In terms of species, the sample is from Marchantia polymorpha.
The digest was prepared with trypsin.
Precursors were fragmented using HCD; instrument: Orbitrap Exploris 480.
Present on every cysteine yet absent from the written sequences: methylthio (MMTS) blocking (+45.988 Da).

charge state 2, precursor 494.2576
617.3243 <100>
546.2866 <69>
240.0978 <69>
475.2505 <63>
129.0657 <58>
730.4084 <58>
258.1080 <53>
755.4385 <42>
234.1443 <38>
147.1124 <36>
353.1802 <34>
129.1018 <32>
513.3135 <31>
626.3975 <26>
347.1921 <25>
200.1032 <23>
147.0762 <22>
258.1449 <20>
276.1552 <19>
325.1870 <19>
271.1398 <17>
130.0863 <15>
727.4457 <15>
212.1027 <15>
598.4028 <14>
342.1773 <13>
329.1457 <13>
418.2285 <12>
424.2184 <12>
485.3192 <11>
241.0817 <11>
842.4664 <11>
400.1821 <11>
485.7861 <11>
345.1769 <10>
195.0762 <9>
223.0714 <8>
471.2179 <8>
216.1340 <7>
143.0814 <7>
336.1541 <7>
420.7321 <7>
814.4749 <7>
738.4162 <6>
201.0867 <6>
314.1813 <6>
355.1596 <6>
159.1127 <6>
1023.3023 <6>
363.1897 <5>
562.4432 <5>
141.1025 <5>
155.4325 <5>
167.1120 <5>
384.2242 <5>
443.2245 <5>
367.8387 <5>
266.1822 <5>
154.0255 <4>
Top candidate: EQIAAGAAEK 0.99
Monoisotopic mass: 986.5033 Da | Error: -2.7 ppm | Matched intensity: 65% | Source protein: Ribosomal RNA-processing protein 8 (AXG93_812s1040, A0A176VXR0) | Protein's organism: Marchantia polymorpha | Observed mass: 986.501 Da | Residues whose order the peaks leave open: E1-Q2
Marked peaks: internal-AG at 129.0657, y1-18 at 129.1018, y1-17 at 130.0863, internal-AA at 143.0814, y1 at 147.1124, internal-AAG at 200.1032, internal-AE at 201.0867, b2-18 at 240.0978, b2-17 at 241.0817, b2 at 258.1080, y2-18 at 258.1449, internal-AAGA at 271.1398, y2 at 276.1552, internal-GAAE at 329.1457, y3 at 347.1921, b3-18 at 353.1802, internal-QIAA at 384.2242, y4 at 418.2285, y9-18^2+ at 420.7321, b4-18 at 424.2184, y5 at 475.2505, y6 at 546.2866, y7 at 617.3243, y8 at 730.4084